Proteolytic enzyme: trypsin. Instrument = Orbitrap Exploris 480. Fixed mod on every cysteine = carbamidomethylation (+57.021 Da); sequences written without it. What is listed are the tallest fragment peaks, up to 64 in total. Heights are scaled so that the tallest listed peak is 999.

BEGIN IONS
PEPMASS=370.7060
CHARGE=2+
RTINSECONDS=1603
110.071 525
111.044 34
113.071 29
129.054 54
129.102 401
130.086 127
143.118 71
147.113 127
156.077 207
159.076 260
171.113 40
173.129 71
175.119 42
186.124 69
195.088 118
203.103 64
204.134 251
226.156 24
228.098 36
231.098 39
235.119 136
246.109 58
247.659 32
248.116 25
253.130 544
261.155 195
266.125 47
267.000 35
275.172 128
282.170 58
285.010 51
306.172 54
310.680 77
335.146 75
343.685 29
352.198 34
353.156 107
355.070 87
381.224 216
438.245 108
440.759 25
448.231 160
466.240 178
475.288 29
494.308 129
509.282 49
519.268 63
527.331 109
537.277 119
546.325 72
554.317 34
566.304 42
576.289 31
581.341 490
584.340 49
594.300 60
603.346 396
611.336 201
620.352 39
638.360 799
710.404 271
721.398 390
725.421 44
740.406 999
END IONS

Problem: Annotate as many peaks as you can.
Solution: y1 +K at 147.113 | y2 +G at 204.134 | y3 +A at 275.172 | y5 +SI at 475.288 | y6 +A at 546.325 | y7 +G at 603.346 | b2 +HG at 195.088 | b3 +A at 266.125 | b4 +S at 353.156 | b5 +I at 466.240 | b6 +A at 537.277 | b7 +G at 594.300 | y1-H2O at 129.102 | y1-NH3 at 130.086 | y2-H2O at 186.124 | b3-H2O at 248.116 | b4-H2O at 335.146 | b5-H2O at 448.231 | b6-H2O at 519.268 | b7-H2O at 576.289 | a5 at 438.245 | a6 at 509.282 | a7 at 566.304 | parent at 740.406 | imm(H) at 110.071

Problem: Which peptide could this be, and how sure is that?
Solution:
1) HGASIAGK 0.99

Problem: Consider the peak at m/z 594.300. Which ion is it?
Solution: The signal at m/z 594.300 corresponds to b7, namely the first 7 residues (HGASIAG), charge 1+.